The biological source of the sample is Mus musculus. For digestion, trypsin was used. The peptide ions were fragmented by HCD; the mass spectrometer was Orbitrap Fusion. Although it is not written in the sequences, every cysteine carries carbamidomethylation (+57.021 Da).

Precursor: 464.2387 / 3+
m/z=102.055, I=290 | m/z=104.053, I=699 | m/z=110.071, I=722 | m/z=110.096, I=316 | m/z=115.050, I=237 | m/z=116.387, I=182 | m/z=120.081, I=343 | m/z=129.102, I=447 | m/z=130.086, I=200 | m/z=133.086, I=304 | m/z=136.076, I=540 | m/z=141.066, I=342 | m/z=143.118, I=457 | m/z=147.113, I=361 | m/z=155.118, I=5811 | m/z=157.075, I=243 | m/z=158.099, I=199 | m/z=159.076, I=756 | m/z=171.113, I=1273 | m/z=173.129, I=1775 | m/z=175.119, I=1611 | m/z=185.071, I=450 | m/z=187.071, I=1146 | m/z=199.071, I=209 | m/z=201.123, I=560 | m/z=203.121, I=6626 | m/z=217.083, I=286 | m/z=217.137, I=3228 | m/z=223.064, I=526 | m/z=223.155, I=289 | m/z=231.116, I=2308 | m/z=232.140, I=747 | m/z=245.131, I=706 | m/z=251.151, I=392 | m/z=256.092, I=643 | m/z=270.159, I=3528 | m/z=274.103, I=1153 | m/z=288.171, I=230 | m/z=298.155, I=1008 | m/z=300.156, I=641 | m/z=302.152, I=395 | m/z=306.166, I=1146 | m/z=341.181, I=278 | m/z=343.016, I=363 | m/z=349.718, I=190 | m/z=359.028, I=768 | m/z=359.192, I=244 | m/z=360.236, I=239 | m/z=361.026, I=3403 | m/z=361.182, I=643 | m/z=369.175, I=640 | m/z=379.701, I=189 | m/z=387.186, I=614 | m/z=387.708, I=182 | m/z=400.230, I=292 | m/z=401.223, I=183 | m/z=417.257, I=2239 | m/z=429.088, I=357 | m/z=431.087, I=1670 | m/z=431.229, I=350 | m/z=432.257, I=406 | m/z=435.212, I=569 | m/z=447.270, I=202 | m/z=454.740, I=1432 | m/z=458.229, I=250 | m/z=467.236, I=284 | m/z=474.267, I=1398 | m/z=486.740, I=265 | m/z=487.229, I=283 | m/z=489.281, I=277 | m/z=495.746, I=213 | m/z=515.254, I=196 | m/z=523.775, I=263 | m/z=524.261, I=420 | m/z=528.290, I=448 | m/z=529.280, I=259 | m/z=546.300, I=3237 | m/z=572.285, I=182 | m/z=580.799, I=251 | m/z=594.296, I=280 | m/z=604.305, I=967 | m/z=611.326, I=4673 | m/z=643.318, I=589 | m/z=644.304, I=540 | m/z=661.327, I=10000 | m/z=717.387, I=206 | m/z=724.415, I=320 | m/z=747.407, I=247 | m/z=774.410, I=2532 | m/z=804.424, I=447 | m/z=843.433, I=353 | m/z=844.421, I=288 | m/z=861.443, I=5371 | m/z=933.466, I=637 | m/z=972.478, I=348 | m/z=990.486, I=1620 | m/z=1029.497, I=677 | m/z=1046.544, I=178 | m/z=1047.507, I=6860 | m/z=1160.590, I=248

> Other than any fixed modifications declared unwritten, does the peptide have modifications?
Yes: a diglycine remnant of ubiquitin on K10.

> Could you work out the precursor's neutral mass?
1389.694 Da, the result of (m/z minus 1.00728) times 3.

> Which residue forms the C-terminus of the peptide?
The residue is arginine (R).

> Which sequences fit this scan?
VMIGESIDEK(gg)R
Confidence: 0.99

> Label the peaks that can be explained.
102.055 → imm. E
104.053 → imm. M
143.118 → IG-CO internal
159.076 → GE-CO internal
171.113 → IG internal
173.129 → SI-CO internal
175.119 → y1
187.071 → GE internal
199.071 → ES-H2O internal
201.123 → SI internal
203.121 → a2
217.083 → ES internal
217.137 → MI-CO internal
231.116 → b2
245.131 → MI internal
256.092 → GES-H2O internal
274.103 → GES internal
300.156 → IGE internal
302.152 → MIG internal
387.186 → IGES internal
387.708 → y5(2+)
400.230 → y2-NH3
401.223 → b4
417.257 → y2
431.229 → y6(2+)
486.740 → y7-H2O(2+)
487.229 → y7-NH3(2+)
495.746 → y7(2+)
515.254 → y8-H2O(2+)
524.261 → y8(2+)
528.290 → y3-H2O
546.300 → y3
572.285 → y9-NH3(2+)
580.799 → y9(2+)
643.318 → y4-H2O
644.304 → y4-NH3
661.327 → y4
774.410 → y5
843.433 → y6-H2O
844.421 → y6-NH3
861.443 → y6
972.478 → y7-H2O
990.486 → y7
1029.497 → y8-H2O
1047.507 → y8
1160.590 → y9

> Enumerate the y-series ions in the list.
y1, y2, y3, y4, y5, y6, y7, y8 and y9.

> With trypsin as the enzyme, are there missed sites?
No missed sites.